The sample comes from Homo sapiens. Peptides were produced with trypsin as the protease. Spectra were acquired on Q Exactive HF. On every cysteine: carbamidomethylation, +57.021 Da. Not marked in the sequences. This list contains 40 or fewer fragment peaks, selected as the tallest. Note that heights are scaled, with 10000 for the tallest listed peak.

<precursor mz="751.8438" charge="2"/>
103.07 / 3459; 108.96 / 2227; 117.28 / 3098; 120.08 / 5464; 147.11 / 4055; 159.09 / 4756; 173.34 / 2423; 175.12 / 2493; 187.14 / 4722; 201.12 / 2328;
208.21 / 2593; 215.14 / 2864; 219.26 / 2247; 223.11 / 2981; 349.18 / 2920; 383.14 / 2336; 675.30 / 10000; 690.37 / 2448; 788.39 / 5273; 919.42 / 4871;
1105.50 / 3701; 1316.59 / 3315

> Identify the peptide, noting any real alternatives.
WPNWMIGGPDSSR (confidence 99%)

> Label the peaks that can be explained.
y1 (175.12), y3 (349.18), y7 (675.30), y8 (788.39), y9 (919.42), y10 (1105.50), y12 (1316.59), W immonium (159.09)